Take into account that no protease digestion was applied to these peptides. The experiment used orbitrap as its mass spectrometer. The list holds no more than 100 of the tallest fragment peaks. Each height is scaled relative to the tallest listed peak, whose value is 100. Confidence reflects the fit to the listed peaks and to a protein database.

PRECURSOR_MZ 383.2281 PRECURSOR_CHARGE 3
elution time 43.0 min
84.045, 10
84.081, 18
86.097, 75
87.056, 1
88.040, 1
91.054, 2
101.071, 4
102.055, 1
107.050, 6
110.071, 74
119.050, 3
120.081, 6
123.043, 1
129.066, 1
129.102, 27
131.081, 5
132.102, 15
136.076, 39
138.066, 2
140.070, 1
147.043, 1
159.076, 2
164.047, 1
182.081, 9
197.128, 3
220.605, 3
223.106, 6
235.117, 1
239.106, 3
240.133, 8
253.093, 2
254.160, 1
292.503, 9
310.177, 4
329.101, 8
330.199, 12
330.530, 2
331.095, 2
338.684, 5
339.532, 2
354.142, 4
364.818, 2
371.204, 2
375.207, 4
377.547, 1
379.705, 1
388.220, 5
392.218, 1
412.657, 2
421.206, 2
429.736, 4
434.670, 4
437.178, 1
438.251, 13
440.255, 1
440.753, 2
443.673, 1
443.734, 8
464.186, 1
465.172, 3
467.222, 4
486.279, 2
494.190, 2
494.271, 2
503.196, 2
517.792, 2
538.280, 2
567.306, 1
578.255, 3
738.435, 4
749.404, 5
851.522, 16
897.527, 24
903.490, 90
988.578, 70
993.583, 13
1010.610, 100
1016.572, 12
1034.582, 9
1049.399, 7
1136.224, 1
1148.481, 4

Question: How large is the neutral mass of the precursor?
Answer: It comes to 1146.662 Da, via (m/z − 1.00728) × 3.

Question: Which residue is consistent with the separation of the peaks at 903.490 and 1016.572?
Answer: The residue matching the gap of 113.082 is leucine or isoleucine (L/I), residue mass 113.084.

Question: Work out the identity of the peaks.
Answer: y1 at 132.102, y8 at 1010.610, b2 at 235.117, b5²⁺ at 338.684, b6²⁺ at 388.220, b7 at 903.490, b8 at 1016.572, y8-NH3 at 993.583, b6-NH3²⁺ at 379.705, b7-NH3²⁺ at 443.734, a8 at 988.578, int(PR) at 254.160, imm. E-H2O at 84.045, imm. L/I at 86.097, imm. Q at 101.071, imm. E at 102.055, imm. H at 110.071

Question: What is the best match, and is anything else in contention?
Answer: {"HPRERVQLL": "almost certain, 98%"}

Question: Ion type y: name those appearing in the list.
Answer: y1 and y8.

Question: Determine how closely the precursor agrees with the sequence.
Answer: Calc. m/z 383.2280, error +0.3 ppm.

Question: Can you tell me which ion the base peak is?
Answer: At m/z 1010.610: y8, corresponding to the last 8 residues (PRERVQLL), charge 1+.

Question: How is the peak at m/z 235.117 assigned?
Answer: m/z 235.117 is identified as b2, representing the first 2 residues (HP), charge 1+.